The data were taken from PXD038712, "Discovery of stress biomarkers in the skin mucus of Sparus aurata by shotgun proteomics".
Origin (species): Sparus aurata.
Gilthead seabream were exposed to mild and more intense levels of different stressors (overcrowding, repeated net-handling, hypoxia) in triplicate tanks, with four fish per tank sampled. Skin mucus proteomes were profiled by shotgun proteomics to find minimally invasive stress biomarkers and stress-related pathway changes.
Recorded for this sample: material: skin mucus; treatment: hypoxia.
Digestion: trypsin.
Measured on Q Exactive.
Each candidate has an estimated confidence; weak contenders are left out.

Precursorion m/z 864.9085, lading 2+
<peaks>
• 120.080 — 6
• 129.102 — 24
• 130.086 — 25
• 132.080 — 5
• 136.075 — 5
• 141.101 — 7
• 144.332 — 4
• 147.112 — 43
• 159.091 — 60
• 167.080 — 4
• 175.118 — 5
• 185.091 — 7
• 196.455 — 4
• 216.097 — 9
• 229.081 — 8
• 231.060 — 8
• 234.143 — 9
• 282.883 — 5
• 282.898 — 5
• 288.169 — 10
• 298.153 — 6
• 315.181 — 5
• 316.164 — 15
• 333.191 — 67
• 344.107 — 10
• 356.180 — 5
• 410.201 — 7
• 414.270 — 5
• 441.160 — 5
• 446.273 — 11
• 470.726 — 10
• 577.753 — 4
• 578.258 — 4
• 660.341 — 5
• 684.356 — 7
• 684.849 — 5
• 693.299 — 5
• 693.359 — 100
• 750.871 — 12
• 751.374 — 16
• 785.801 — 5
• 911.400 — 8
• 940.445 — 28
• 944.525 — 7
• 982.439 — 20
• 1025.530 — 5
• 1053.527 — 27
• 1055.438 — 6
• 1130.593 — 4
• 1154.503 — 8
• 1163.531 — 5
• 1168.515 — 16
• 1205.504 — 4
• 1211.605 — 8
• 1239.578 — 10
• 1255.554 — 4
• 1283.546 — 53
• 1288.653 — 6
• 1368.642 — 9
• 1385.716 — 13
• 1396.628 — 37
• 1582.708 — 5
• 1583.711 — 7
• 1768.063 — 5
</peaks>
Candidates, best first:
#1 [+42.0106]-ADDPSAADRNVEIWK (0.90)
Modifications: acetylation on the N-terminus
Calculated mass: 1727.8115 Da
Backbone bonds with an ion: 10 of 14
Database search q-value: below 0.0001
From protein: Eukaryotic peptide chain release factor subunit 1 (ETF1, A0A671U9C0)
Neutral mass: 1727.802 Da
Stretches of unproven order: A1-D2, S5-A6, A7-D8, R9-N10
What each peak is:
147.112: y1
333.191: y2
446.273: y3
944.525: y7
1130.593: y9
1288.653: y11
1385.716: y12
693.359: y12^2
750.871: y13^2
229.081: b2
344.107: b3
441.160: b4
1055.438: b10
1154.503: b11
577.753: b11^2
1283.546: b12
1396.628: b13
1582.708: b14
129.102: y1-H2O
130.086: y1-NH3
315.181: y2-H2O
316.164: y2-NH3
684.356: y12-H2O^2
684.849: y12-NH3^2
1255.554: a12
1368.642: a13
167.080: int PS-H2O
185.091: int PS
231.060: int DD
159.091: imm. W
578.258: b11^2+i
751.374: y13^2+i
1583.711: b14+i